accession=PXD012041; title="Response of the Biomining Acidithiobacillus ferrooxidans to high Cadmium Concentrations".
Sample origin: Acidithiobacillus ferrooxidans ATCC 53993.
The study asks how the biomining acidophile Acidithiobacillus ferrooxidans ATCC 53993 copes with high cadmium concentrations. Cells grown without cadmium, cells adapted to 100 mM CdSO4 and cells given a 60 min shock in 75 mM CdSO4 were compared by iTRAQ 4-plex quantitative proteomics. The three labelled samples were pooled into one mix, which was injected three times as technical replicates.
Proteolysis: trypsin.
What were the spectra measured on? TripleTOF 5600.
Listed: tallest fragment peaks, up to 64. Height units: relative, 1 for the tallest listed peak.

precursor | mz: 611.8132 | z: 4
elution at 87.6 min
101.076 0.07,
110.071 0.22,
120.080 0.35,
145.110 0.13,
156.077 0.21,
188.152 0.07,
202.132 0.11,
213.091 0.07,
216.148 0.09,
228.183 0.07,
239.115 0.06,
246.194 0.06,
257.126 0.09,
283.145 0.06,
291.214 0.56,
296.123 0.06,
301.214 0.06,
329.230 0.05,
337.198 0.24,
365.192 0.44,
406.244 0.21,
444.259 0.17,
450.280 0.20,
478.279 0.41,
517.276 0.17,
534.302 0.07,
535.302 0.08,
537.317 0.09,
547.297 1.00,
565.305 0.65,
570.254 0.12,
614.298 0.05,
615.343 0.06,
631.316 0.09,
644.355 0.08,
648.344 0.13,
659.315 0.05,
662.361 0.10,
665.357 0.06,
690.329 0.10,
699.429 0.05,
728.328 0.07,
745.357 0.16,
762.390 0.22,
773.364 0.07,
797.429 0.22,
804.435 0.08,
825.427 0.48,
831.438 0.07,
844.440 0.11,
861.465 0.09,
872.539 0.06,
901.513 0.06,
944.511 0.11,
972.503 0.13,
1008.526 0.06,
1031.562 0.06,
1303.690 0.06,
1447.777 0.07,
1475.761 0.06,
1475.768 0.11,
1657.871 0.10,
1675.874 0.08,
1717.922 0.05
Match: (itraq4)-ALDMDK(itraq4)VREEISAQPDTTH [high]
Chemical formula: C97[13C]6H170N28[15N]2O36S; Calculated mass: 2443.2257 Da; Precursor error: -0.8 ppm; Explained intensity: 18%; Cleavages seen: 8 of 18; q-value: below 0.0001; Residues whose order the peaks leave open: M4-D5, K6-E10, I11-Q14, P15-T17
Fragment assignments: 110.07 (imm. H), 145.11 (whole tag), 156.08 (y1), 188.15 (a1), 216.15 (b1), 239.12 (y2-H2O), 257.13 (y2), 329.23 (b2), 444.26 (b3), 570.25 (y5), 665.36 (b9-NH3++), 690.33 (b5), 944.51 (b6-H2O), 1475.77 (b10), 1657.87 (b12-H2O)